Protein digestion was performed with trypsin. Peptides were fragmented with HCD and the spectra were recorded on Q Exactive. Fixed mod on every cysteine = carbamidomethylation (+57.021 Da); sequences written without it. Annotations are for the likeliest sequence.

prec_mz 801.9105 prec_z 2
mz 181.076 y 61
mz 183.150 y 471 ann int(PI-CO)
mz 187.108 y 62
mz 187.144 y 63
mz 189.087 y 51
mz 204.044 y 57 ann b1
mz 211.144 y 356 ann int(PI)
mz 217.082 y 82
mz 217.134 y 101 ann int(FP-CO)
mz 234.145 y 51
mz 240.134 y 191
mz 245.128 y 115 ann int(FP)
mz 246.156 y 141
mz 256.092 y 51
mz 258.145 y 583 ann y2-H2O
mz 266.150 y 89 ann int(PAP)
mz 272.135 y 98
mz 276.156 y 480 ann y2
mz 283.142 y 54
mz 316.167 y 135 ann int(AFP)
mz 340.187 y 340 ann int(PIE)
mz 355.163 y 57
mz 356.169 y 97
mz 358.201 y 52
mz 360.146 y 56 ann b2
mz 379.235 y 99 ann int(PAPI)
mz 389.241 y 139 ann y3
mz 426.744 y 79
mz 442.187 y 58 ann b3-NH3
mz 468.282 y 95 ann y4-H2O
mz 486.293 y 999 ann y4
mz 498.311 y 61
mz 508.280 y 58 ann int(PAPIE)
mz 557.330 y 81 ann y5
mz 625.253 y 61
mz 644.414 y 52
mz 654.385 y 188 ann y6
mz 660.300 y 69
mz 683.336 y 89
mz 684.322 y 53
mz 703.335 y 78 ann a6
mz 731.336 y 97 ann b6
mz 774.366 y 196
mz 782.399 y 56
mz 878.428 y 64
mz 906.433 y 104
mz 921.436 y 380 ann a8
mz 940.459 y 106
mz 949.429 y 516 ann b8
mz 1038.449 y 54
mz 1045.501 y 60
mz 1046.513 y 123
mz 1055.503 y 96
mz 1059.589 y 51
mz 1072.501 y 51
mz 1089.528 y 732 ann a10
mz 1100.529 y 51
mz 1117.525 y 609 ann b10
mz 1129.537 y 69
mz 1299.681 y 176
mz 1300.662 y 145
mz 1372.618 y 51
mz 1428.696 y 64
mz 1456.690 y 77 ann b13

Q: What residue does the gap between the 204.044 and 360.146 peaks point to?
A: The gap amounts to 156.102; the matching residue is arginine (R) at residue mass 156.101.

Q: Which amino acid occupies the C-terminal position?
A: K (lysine).

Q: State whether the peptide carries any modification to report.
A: Yes. Modification(s): carbamylation on the N-terminus.

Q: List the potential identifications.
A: (+43.01)-CRVNSAAFPAPIEK
Confidence: very likely
Not ruled out: n/a

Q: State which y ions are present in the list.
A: y2, y3, y4, y5 and y6.

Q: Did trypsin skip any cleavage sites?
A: 1; cleavage was missed after R2.

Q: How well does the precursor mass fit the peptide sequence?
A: Since the calculated m/z is 801.9065, the error works out to +5.0 ppm.